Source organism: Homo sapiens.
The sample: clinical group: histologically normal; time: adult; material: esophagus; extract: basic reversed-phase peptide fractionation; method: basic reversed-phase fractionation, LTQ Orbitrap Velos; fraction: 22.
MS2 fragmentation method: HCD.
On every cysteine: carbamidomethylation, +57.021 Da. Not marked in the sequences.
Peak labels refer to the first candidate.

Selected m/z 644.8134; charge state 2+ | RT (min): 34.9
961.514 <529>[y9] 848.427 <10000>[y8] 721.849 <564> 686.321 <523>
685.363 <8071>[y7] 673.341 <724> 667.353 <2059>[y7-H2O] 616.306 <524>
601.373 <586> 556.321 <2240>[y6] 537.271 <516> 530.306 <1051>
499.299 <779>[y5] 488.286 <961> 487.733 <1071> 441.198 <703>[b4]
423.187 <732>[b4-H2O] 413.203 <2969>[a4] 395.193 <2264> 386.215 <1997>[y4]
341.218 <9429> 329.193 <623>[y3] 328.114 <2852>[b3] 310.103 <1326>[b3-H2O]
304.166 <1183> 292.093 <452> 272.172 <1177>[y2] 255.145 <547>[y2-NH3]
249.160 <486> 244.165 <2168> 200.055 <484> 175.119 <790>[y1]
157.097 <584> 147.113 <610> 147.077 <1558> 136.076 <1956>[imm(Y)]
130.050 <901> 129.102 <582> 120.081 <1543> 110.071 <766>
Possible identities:
1. (pyro)-QDTIYEGIGGPR (99%)
PTMs: cyclisation to pyroglutamate on the N-terminus
Chemical formula: C56H85N15O20
Calculated monoisotopic mass: 1287.6095 Da
Precursor error: +2.1 ppm
Intensity explained: 57%
Bonds covered: 9 of 11
Protein: Collagen alpha-1(V) chain (COL5A1, P20908)
Species: Homo sapiens
Order not fixed by the main ion series: Q1-T3